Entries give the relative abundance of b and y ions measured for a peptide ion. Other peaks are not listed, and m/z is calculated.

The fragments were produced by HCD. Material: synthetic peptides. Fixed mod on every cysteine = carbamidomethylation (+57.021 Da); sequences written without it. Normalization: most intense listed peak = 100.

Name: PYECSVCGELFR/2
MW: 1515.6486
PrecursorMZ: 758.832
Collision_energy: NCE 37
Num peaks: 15
175.119 42 y1
261.123 78 b2
322.187 13 y2
390.166 39 b3
435.271 28 y3
550.197 7 b4
564.314 6 y4
621.336 40 y5
637.229 3 b5
781.366 74 y6
880.435 39 y7
967.467 76 y8
1127.497 99 y9
1256.540 100 y10
1419.603 50 y11

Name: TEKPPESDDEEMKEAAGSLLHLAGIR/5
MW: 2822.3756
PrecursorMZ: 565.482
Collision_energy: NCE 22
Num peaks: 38
175.119 4 y1
231.098 57 b2
333.706 14 y6(2+)
341.674 55 b6(2+)
345.224 6 y3
359.193 4 b3
385.190 11 b7(2+)
390.248 7 y7(2+)
416.262 17 y4
442.703 11 b8(2+)
446.790 3 y8(2+)
456.245 4 b4
479.284 6 y14(3+)
490.306 3 y9(2+)
500.217 15 b9(2+)
518.817 30 y10(2+)
522.964 38 y15(3+)
529.346 18 y5
549.235 13 b14(3+)
564.738 5 b10(2+)
572.914 7 b15(3+)
589.854 18 y12(2+)
596.593 4 b16(3+)
608.993 27 y17(3+)
629.260 12 b11(2+)
647.335 41 y18(3+)
654.375 20 y13(2+)
666.405 8 y6
682.341 26 b6
685.677 39 y19(3+)
694.780 3 b12(2+)
714.688 100 y20(3+)
718.423 4 y14(2+)
757.702 8 y21(3+)
822.404 9 y23(3+)
858.867 4 b15(2+)
966.412 6 b18(2+)
1022.954 3 b19(2+)

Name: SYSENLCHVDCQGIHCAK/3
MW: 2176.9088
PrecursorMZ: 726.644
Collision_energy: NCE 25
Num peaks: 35
147.113 1 y1
218.150 1 y2
251.103 23 b2
338.135 6 b3
343.176 1 y6(2+)
378.181 4 y3
407.205 1 y7(2+)
467.177 1 b4
487.221 5 y8(2+)
515.240 6 y4
544.734 2 y9(2+)
581.220 1 b5
594.268 1 y10(2+)
603.248 1 b10(2+)
628.324 1 y5
662.798 5 y11(2+)
685.345 6 y6
694.304 1 b6
742.813 12 y12(2+)
775.804 1 b13(2+)
799.355 9 y13(2+)
813.404 1 y7
856.377 18 y14(2+)
900.875 2 b15(2+)
920.898 13 y15(2+)
964.414 100 y16(2+)
973.434 3 y8
980.890 1 b16(2+)
991.394 1 b8
1016.409 1 b17(2+)
1045.946 1 y17(2+)
1088.461 3 y9
1090.462 1 b9
1187.530 1 y10
1205.489 2 b10

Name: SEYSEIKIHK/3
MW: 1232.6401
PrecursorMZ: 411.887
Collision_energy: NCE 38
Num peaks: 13
147.113 53 y1
217.082 79 b2
263.179 4 y4(2+)
284.172 100 y2
319.721 9 y5(2+)
380.145 13 b3
397.256 44 y3
427.758 16 y7(2+)
509.290 8 y8(2+)
525.351 36 y4
638.435 30 y5
767.477 13 y6
854.509 29 y7

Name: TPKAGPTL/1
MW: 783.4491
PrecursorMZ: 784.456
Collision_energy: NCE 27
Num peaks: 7
327.203 60 b3
398.240 74 b4
455.261 38 b5
458.261 15 y5
586.356 100 y6
653.362 18 b7
683.409 27 y7

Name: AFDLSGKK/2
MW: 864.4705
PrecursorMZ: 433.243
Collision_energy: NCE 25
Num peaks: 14
147.113 32 y1
219.113 22 b2
266.676 1 y5(2+)
275.208 1 y2
324.190 4 y6(2+)
332.229 5 y3
334.140 18 b3
397.724 23 y7(2+)
419.261 19 y4
447.224 1 b4
532.345 20 y5
534.256 1 b5
647.372 100 y6
794.441 11 y7

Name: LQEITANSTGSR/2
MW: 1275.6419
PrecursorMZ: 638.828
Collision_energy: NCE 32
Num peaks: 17
175.119 9 y1
242.150 88 b2
262.151 1 y2
319.172 5 y3
371.193 65 b3
420.220 6 y4
453.736 1 y9(2+)
484.277 4 b4
507.252 14 y5
582.286 2 y11(2+)
621.295 31 y6
656.361 1 b6
692.332 39 y7
793.380 100 y8
906.464 48 y9
1035.506 96 y10
1163.565 1 y11

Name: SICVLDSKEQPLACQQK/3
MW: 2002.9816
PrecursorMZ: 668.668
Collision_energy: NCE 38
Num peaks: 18
147.113 18 y1
201.123 37 b2
275.171 11 y2
361.154 43 b3
403.230 6 y3
422.721 5 y7(2+)
563.261 29 y4
634.298 37 y5
658.835 11 y11(2+)
716.348 10 y12(2+)
747.382 14 y6
772.891 11 y13(2+)
822.425 7 y14(2+)
844.435 100 y7
902.440 7 y15(2+)
972.493 9 y8
1101.536 16 y9
1431.690 6 y12

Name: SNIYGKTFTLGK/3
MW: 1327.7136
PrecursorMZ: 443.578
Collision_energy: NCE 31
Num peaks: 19
147.113 24 y1
202.082 100 b2
204.134 48 y2
209.637 2 y4(2+)
315.166 8 b3
317.218 22 y3
397.742 11 y7(2+)
418.266 32 y4
426.253 44 y8(2+)
507.785 90 y9(2+)
535.251 3 b5
564.327 22 y10(2+)
565.334 25 y5
621.348 3 y11(2+)
666.382 57 y6
764.394 1 b7
794.477 7 y7
851.499 44 y8
1014.562 14 y9

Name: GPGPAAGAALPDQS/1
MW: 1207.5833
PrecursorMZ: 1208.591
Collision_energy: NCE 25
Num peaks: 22
155.081 1 b2
234.108 1 y2
309.156 1 b4
380.193 4 b5
446.188 17 y4
451.230 8 b6
508.251 4 b7
559.272 6 y5
579.289 12 b8
630.309 1 y6
650.326 21 b9
701.346 1 y7
758.368 6 y8
763.410 100 b10
829.405 3 y9
860.462 2 b11
900.442 1 y10
975.489 10 b12
997.495 4 y11
1054.516 7 y12
1103.548 9 b13
1151.569 1 y13

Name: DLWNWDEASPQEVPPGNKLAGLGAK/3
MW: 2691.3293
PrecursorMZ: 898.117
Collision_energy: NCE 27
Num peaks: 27
147.113 2 y1
229.118 10 b2
275.171 5 y3
415.198 19 b3
445.277 4 y5
513.309 3 y11(2+)
516.314 4 y6
529.241 17 b4
561.835 100 y12(2+)
611.369 6 y13(2+)
629.398 2 y7
715.320 10 b5
788.446 34 y16(2+)
831.962 18 y17(2+)
867.481 15 y18(2+)
932.002 17 y19(2+)
989.516 42 y20(2+)
1025.610 11 y11
1030.427 3 b8
1082.555 29 y21(2+)
1117.458 3 b9
1122.663 90 y12
1139.577 26 y22(2+)
1221.731 6 y13
1232.616 5 y23(2+)
1350.774 3 y14
1575.885 6 y16

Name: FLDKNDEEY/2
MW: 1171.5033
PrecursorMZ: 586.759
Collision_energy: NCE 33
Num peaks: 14
182.081 100 y1
261.160 15 b2
311.124 4 y2
367.179 2 b6(2+)
376.187 10 b3
504.282 3 b4
618.325 6 b5
669.236 2 y5
733.352 18 b6
797.331 5 y6
862.394 21 b7
912.358 31 y7
991.437 10 b8
1025.442 9 y8